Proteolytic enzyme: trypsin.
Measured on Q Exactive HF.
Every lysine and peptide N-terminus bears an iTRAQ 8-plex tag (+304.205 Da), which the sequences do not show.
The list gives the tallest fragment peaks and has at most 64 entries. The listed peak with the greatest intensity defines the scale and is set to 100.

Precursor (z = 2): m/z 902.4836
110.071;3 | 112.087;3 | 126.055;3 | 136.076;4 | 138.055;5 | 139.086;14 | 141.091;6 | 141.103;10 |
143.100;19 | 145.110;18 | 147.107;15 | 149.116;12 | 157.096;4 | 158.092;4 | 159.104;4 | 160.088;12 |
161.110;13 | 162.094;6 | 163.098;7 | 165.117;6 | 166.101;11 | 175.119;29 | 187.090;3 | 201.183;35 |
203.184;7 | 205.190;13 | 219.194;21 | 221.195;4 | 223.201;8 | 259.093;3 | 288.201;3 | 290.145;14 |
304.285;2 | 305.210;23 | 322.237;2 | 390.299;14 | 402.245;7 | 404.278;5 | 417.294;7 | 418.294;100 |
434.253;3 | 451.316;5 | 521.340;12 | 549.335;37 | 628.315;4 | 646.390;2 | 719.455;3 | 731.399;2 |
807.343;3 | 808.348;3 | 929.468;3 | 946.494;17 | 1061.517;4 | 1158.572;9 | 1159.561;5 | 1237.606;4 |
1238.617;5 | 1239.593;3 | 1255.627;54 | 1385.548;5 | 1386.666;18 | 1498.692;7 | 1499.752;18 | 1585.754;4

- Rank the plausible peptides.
  LMPPDNTTVENLR
Conf.: 0.99
Other contenders: none

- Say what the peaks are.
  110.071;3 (unknown) | 112.087;3 (immonium R-NH3) | 126.055;3 (unknown) | 136.076;4 (unknown) | 138.055;5 (unknown) | 139.086;14 (unknown) | 141.091;6 (unknown) | 141.103;10 (unknown) |
143.100;19 (unknown) | 145.110;18 (unknown) | 147.107;15 (unknown) | 149.116;12 (unknown) | 157.096;4 (unknown) | 158.092;4 (y1-NH3+) | 159.104;4 (unknown) | 160.088;12 (unknown) |
161.110;13 (unknown) | 162.094;6 (unknown) | 163.098;7 (unknown) | 165.117;6 (unknown) | 166.101;11 (unknown) | 175.119;29 (y1+) | 187.090;3 (unknown) | 201.183;35 (unknown) |
203.184;7 (unknown) | 205.190;13 (unknown) | 219.194;21 (unknown) | 221.195;4 (unknown) | 223.201;8 (unknown) | 259.093;3 (unknown) | 288.201;3 (y2+) | 290.145;14 (unknown) |
304.285;2 (unknown) | 305.210;23 (cleaved tag) | 322.237;2 (unknown) | 390.299;14 (a1+) | 402.245;7 (y3+) | 404.278;5 (unknown) | 417.294;7 (unknown) | 418.294;100 (b1+) |
434.253;3 (unknown) | 451.316;5 (unknown) | 521.340;12 (a2+) | 549.335;37 (b2+) | 628.315;4 (y11++) | 646.390;2 (b3+) | 719.455;3 (unknown) | 731.399;2 (y6+) |
807.343;3 (unknown) | 808.348;3 (unknown) | 929.468;3 (y8-NH3+) | 946.494;17 (y8+) | 1061.517;4 (y9+) | 1158.572;9 (y10+) | 1159.561;5 (unknown) | 1237.606;4 (y11-H2O+) |
1238.617;5 (y11-H2O+ 13C) | 1239.593;3 (unknown) | 1255.627;54 (y11+) | 1385.548;5 (unknown) | 1386.666;18 (y12+) | 1498.692;7 (unknown) | 1499.752;18 (b11-NH3+) | 1585.754;4 (unknown)

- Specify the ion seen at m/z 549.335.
  That peak, m/z 549.335, is b2+: the first 2 residues (LM), charge 1+.